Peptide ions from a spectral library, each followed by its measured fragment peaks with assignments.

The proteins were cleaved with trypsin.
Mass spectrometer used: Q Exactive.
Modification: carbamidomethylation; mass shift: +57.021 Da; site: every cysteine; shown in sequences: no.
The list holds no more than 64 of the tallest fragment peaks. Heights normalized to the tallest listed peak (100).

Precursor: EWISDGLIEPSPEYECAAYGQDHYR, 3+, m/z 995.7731
227.103 27 int(EP)
243.134 19 int(IE)
260.087 26 int(SDG)
270.124 28
272.176 4
280.108 20
284.197 10 int(GLI)
286.140 22 int(DGL)
288.134 68 a2
296.124 5 int(EPS-H2O)
298.119 71 b2-H2O
298.139 4 int(ISD-H2O)
300.155 8
314.135 10 int(EPS)
316.129 100 b2
316.150 5 int(ISD)
327.166 10
338.182 16 y2
345.177 22
355.161 15
373.172 42 int(ISDG)
383.208 9
384.192 9
390.166 18 int(PEY)
411.187 14 int(EPSP)
411.203 26 b3-H2O
413.239 4 int(GLIE)
429.213 12 b3
441.235 5
458.261 10
468.245 5
475.241 47 y3
484.204 12
486.255 16
498.233 7 b4-H2O
502.214 13
519.208 16 int(PEYE)
522.219 8
590.268 14 y4
597.288 5
615.299 10
670.284 32 b6-H2O
685.283 10 y11++
688.292 12 b6
703.292 9 int(PSPEYE)
718.326 5 y5
773.383 5 a7
775.348 46 y6
783.368 9 b7-H2O
801.376 12 b7
879.861 11 y14++
938.412 45 y7
971.905 4 y16++
972.403 9 y16++ iso1
1009.449 35 y8
1027.921 8 y17-NH3++
1080.487 34 y9
1082.487 4
1240.517 35 y10
1369.557 27 y11
1532.622 19 y12
1758.722 20 y14
1942.803 39 y16
2071.846 10 y17
Match probability: 99%

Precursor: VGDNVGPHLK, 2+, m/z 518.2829
72.082 100 immonium V
84.045 2
84.082 7 immonium K-NH3
86.097 9 immonium L/I
87.056 5 immonium N
88.040 2 immonium D
101.072 2
102.056 2
110.072 6 immonium H
129.103 15 a2
130.087 6 y1-NH3
136.076 2
145.061 1 int(GD-CO)
147.113 11 y1
155.082 1 int(GP)
157.097 16 b2
169.097 5
173.056 3 int(GD)
186.124 4 int(NV-CO)
203.833 3
203.839 4
203.844 2
203.849 2
207.125 2 int(PH-CO)
214.119 1 int(NV)
215.139 4
223.156 2 int(HL-CO)
230.078 6 int(DN)
235.119 5 int(PH)
243.134 3
251.151 4 int(HL)
260.197 7 y2
272.124 7 b3
274.130 3
287.099 7 int(GDN)
292.141 8 int(GPH)
299.062 2
323.136 2
341.146 8
358.172 5 a4
369.141 4 b4-NH3
377.230 3
386.168 8 b4
397.257 8 y3
405.225 7 int(GPHL)
440.215 8
457.241 4 a5
476.299 1 y4-H2O
485.237 2 b5
494.310 11 y4
504.293 3
525.232 1 b6-NH3
533.321 4
551.331 36 y5
650.400 9 y6
677.303 2
747.418 2 y7-NH3
764.443 7 y7
790.384 3
792.393 4
879.470 7 y8
918.482 2 y9-H2O
919.464 3 y9-NH3
936.491 19 y9
Match probability: 99%

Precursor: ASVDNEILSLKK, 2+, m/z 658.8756
100.752 15
101.071 17
102.056 14 immonium E
104.985 9
106.719 8
110.072 43
111.124 9
113.740 18
117.523 8
121.271 8
122.083 8
129.103 100 y1-H2O
129.412 11
130.087 40 y1-NH3
131.082 51 a2
136.076 53
147.113 36 y1
148.560 11
159.077 58 b2
159.092 14
159.113 48
165.825 9
171.606 9
172.292 8
172.295 9
173.129 13
175.119 14
185.128 9
187.108 16
187.144 9
212.041 12
215.103 11
215.139 11
229.385 9
240.135 43 b3-H2O
240.641 11
244.166 10
275.208 14 y2
304.285 9
359.120 14 int(DNE)
387.535 9
389.843 11
422.819 8
475.324 20 y4
526.974 8
552.921 11
588.409 35 y5
701.491 21 y6
735.000 11
817.479 10
830.534 20 y7
944.575 37 y8
979.723 8
996.343 8
1006.591 11
1059.604 54 y9
1078.870 10
1151.396 11
1224.294 10
1349.222 8
Match probability: 99%

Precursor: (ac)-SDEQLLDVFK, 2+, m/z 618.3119
86.097 68 immonium L/I
88.040 65 immonium D
88.041 3
100.753 5
101.071 22 immonium Q
102.056 52 a1
110.072 3
112.040 15
120.081 29 immonium F
129.066 4
129.102 35 y1-H2O
129.412 4
130.050 21 b1
130.086 39 y1-NH3
136.076 16
147.113 73 y1
157.134 3
172.294 4
181.061 8
185.056 11
187.108 4 int(DV-CO)
199.072 3
214.155 4 int(QL-CO)
215.103 4 int(DV)
217.082 33 a2
227.066 80 b2-H2O
229.118 8 int(LD)
235.144 4
240.098 16 int(EQ-H2O)
242.150 4 int(QL)
244.093 4
245.077 100 b2
258.108 15 int(EQ)
262.103 3
263.139 5
276.171 13 y2-H2O
294.181 75 y2
326.172 3
328.187 12 int(LDV)
338.098 4
342.202 16 int(LLD)
346.125 4 a3
353.181 5
355.125 19 int(DEQ-H2O)
356.109 9 b3-H2O
373.135 22 int(DEQ)
374.119 33 b3
391.146 9
393.249 26 y3
413.276 5
441.271 4 int(LLDV)
453.234 9
475.256 3 int(LDVF)
484.168 9 b4-H2O
502.178 21 b4
508.277 56 y4
597.252 4 b5-H2O
615.261 14 b5
621.361 60 y5
734.445 47 y6
844.492 5 y7-H2O
845.475 22 y7-NH3
862.507 15 y7
991.546 4 y8
Match probability: 99%

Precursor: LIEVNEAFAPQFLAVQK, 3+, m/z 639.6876
136.076 44
141.066 6
147.113 56 y1
159.092 4
173.129 21
175.119 5
181.097 25
191.118 4
199.108 6
199.181 100 a2
201.123 16 int(EV-CO)
207.113 7
216.098 5 int(NE-CO)
226.119 42 int(PQ)
227.103 6
227.176 37 b2
228.135 6 int(VQ)
229.118 6 int(EV)
233.129 20
233.165 7 int(FL-CO)
242.150 7
244.093 6 int(NE)
244.130 6
246.181 15
251.103 4
257.161 7 y2-H2O
258.145 36 y2-NH3
261.160 7 int(FL)
270.109 4
275.172 5 y2
276.155 13
294.181 4
315.130 12 int(NEA)
325.150 5 int(EVN-H2O)
332.197 6 int(FLA)
342.129 6
343.161 4 int(EVN)
356.218 6 b3
373.187 17 int(PQF)
374.240 6 y3
389.239 7
393.250 5
441.199 4
445.277 19 y4
453.162 5
465.774 5 y8++
486.272 4 int(PQFL)
543.241 5
552.230 5
557.310 22 int(PQFLA)
558.361 16 y5
633.309 7
645.372 5
656.377 5 int(PQFLAV)
705.430 22 y6
716.323 4
732.377 11
781.883 6
815.468 4
816.465 5 y7-NH3
879.447 4
924.478 15
930.541 39 y8
1274.600 4
Match probability: 99%